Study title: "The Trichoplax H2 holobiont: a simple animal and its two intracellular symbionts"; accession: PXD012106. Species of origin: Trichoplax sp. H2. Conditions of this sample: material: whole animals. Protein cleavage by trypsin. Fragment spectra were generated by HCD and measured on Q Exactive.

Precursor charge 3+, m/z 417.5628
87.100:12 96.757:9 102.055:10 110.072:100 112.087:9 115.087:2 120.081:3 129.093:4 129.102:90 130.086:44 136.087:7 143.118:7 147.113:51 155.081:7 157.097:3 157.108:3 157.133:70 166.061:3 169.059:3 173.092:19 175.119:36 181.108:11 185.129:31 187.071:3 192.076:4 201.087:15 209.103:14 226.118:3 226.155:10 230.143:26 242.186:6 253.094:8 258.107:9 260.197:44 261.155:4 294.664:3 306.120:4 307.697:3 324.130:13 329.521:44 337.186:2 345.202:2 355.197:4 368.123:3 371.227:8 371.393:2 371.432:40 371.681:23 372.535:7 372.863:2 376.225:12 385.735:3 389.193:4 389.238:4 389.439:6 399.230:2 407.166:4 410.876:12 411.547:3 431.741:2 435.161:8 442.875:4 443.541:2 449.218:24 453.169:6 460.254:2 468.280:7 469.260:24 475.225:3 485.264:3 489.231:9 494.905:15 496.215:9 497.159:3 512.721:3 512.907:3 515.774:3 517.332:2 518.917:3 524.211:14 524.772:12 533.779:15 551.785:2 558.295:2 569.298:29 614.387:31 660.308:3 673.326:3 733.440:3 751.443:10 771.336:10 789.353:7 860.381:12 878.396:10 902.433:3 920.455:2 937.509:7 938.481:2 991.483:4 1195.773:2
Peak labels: 147.11 is y1 | 260.20 is y2 | 389.24 is y3 | 517.33 is y4 | 614.39 is y5 | 307.70 is y5++ | 751.44 is y6 | 376.23 is y6++ | 937.51 is y8 | 469.26 is y8++ | 533.78 is y9++ | 569.30 is y10++ | 185.13 is b2 | 991.48 is b9 | 129.10 is y1-H2O | 130.09 is y1-NH3 | 242.19 is y2-H2O | 371.23 is y3-H2O | 733.44 is y6-H2O | 431.74 is y7-H2O++ | 460.25 is y8-H2O++ | 524.77 is y9-H2O++ | 157.13 is a2 | 169.06 is internal-EG-H2O | 173.09 is internal-AE-CO | 187.07 is internal-EG | 201.09 is internal-AE | 226.16 is internal-PK | 258.11 is internal-AEG | 306.12 is internal-GEH-H2O | 324.13 is internal-GEH | 337.19 is internal-PKE-H2O | 355.20 is internal-PKE | 453.17 is internal-EGEH | 468.28 is internal-PKEI | 102.06 is imm. E | 110.07 is imm. H
Possible peptides:
  IAEGEHPKEIK, probability 0.99
Chemical formula: C55H91N15O18
Theoretical neutral mass: 1249.6667 Da
Precursor error: -0.1 ppm
Explained intensity: 59%
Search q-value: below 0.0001
Neutral mass: 1249.667 Da
Order not shown by the fragments: G4-E5